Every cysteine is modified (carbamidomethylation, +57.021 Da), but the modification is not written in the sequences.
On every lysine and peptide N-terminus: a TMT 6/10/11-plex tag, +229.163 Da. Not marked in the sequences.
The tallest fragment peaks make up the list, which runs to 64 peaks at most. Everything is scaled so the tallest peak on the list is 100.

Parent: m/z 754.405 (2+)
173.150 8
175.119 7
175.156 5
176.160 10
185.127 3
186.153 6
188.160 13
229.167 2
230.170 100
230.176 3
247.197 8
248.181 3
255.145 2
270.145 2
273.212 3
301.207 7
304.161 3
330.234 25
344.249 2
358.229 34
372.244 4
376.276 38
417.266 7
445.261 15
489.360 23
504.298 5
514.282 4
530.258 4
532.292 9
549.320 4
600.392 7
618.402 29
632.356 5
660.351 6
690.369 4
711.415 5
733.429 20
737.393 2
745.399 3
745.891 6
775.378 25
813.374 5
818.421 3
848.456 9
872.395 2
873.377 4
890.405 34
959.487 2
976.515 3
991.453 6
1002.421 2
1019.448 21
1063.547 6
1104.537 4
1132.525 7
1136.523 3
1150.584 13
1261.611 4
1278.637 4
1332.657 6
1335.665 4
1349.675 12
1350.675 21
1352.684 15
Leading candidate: QSSQDN(deam)ELK, 99%
Modifications: deamidation on N6; Theoretical neutral mass: 1506.7931 Da; Matched intensity: 72%; Bond coverage: 8 of 8; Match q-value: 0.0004; Protein match: Peptidyl-prolyl cis-trans isomerase G (PPIG, Q13427); Residues: 694-702; Neutral mass: 1506.795 Da; Order not shown by the fragments: none
Annotation:
376.276 → y1
489.360 → y2
618.402 → y3
733.429 → y4
848.456 → y5
976.515 → y6
1063.547 → y7
1150.584 → y8
358.229 → b1
445.261 → b2
532.292 → b3
660.351 → b4
775.378 → b5
890.405 → b6
1019.448 → b7
1132.525 → b8
600.392 → y3-H2O
959.487 → y6-NH3
514.282 → b3-H2O
872.395 → b6-H2O
873.377 → b6-NH3
1002.421 → b7-NH3
330.234 → a1
417.266 → a2
504.298 → a3
632.356 → a4
991.453 → a7
1104.537 → a8
745.399 → precursor-H2O 2+
745.891 → precursor-NH3 2+
230.170 → cleaved tag

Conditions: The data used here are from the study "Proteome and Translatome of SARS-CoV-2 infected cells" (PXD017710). The analysed material came from Homo sapiens. Sample conditions: run type: fraction series; material: cells; fraction: 1. The peptides result from digestion with trypsin. These are HCD spectra acquired on Q Exactive HF.